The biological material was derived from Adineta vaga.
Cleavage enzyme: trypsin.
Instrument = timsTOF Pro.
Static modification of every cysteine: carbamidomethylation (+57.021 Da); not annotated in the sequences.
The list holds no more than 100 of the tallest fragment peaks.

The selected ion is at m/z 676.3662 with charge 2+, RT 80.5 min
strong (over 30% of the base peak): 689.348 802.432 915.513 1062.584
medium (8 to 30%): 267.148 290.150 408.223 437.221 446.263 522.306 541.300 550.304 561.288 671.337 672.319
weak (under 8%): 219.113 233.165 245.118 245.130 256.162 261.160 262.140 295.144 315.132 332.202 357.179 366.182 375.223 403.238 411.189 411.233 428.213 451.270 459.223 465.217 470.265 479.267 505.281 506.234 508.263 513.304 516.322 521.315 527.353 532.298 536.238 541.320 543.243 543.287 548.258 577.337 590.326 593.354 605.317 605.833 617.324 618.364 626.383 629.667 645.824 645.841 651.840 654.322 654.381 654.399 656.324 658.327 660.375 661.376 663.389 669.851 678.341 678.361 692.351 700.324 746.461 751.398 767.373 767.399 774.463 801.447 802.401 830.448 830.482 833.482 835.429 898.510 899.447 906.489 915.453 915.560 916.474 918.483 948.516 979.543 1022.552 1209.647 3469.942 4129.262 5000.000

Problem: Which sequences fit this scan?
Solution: AAFFLIQDALDK
Confidence: 99%

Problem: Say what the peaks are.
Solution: 219.11 -> AF internal, 233.17 -> FL-CO internal, 245.12 -> y2-NH3, 261.16 -> FL internal, 262.14 -> y2, 267.15 -> FF-CO internal, 290.15 -> b3, 295.14 -> FF internal, 315.13 -> QDA internal, 357.18 -> IQD internal, 366.18 -> AFF internal, 375.22 -> y3, 428.21 -> IQDA internal, 437.22 -> b4, 446.26 -> y4, 470.27 -> LIQD internal, 479.27 -> AFFL internal, 521.32 -> FFLI internal, 522.31 -> a5, 532.30 -> b5-H2O, 550.30 -> b5, 561.29 -> y5, 663.39 -> b6, 671.34 -> y6-H2O, 672.32 -> y6-NH3, 689.35 -> y6, 802.43 -> y7, 915.51 -> y8, 1062.58 -> y9, 1209.65 -> y10

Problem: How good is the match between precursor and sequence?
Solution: Error -0.4 ppm vs. calculated m/z 676.3665.

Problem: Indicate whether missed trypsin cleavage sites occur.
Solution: Count: 0.